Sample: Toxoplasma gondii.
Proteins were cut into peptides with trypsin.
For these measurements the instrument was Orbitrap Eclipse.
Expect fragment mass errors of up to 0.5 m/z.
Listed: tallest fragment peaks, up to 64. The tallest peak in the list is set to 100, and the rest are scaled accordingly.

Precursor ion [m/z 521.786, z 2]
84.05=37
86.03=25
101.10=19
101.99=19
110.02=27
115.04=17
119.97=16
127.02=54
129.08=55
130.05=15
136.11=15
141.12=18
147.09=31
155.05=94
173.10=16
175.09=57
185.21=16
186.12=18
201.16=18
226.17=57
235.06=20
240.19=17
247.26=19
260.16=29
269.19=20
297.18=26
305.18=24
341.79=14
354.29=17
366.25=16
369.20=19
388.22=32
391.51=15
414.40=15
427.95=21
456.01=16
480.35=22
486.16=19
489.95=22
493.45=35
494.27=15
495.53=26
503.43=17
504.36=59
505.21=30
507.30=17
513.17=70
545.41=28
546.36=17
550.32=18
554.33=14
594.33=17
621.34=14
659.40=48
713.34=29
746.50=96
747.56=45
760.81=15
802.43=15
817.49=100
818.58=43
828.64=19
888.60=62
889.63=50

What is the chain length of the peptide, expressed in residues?
It contains 11 residues.

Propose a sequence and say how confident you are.
GPAASNSVLAR
Conf.: 0.99

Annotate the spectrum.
{"86.03": "immonium L/I", "127.02": "a2", "155.05": "b2", "175.09": "y1", "226.17": "b3", "269.19": "a4", "297.18": "b4", "366.25": "b5-H2O", "480.35": "b6-H2O", "493.45": "y10^2", "513.17": "precursor-H2O^2", "545.41": "y5", "659.40": "y6", "746.50": "y7", "747.56": "y7+i", "817.49": "y8", "818.58": "y8+i", "888.60": "y9"}

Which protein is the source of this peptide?
Myb family DNA-binding domain-containing protein (TGME49_213890, S8F930), residues 427 to 437.

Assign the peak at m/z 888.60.
The m/z 888.60 peak is y9, meaning the last 9 residues (AASNSVLAR), charge 1+.

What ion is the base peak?
That peak, m/z 817.49, is y8: the last 8 residues (ASNSVLAR), charge 1+.

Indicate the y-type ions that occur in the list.
y1, y5, y6, y7, y8, y9 and y10.